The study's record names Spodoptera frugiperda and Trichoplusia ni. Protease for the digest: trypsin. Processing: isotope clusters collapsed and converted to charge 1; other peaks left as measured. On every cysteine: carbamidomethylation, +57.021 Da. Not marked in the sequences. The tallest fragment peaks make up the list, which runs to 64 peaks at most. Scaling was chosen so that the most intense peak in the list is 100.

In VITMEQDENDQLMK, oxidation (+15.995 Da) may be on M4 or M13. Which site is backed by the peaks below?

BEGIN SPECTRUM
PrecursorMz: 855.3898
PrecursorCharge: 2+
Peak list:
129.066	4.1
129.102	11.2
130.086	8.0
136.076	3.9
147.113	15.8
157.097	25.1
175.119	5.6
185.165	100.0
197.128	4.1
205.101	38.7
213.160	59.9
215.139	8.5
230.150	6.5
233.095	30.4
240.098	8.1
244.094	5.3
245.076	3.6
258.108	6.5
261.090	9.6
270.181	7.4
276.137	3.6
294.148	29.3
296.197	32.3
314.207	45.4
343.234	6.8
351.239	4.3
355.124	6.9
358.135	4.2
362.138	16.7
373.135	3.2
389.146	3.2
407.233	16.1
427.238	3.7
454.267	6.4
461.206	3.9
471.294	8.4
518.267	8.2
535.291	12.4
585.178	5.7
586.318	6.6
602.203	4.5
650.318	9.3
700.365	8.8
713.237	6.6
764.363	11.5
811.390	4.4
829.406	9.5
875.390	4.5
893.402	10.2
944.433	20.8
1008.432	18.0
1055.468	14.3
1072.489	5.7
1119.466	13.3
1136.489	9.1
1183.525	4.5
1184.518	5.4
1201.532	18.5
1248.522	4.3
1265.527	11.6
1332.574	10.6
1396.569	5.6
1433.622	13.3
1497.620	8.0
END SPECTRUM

VITMEQDENDQLM(ox)K, modified at M13. Judged by y2 at 294.148, y3 at 407.233 and y8 at 1008.432, the fit is to M13 and not to M4.

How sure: high
Assignments: 185.165 a2, 213.160 b2, 314.207 b3, 205.101 int. TM-CO, 296.197 b3-H2O, 233.095 int. TM, 294.148 y2, 944.433 y8-CH4SO, 1201.532 y10-CH4SO, 1008.432 y8, 362.138 int. TME, 407.233 y3, 147.113 y1, 1119.466 y9-NH3, 1433.622 y12-CH4SO, 535.291 y4, 1265.527 y10, 764.363 y6, 129.102 y1-H2O, 1332.574 y11-CH4SO, 893.402 y7, 261.090 int. ME, 829.406 y7-CH4SO, 650.318 y5, 1136.489 y9, 700.365 y6-CH4SO, 215.139 int. IT, 471.294 y4-CH4SO, 518.267 y4-NH3, 240.098 int. EQ-H2O, 1497.620 y12, 130.086 y1-NH3, 355.124 int. EQD-H2O, 343.234 y3-CH4SO, 586.318 y5-CH4SO, 230.150 y2-CH4SO, 258.108 int. EQ, 1072.489 y9-CH4SO, 1396.569 y11, 244.094 int. QD, 875.390 y7-H2O, 358.135 int. NDQ, 197.128 int. IT-H2O, 427.238 b4-H2O, 276.137 y2-H2O, 245.076 int. DE, 389.146 int. MEQ, 373.135 int. EQD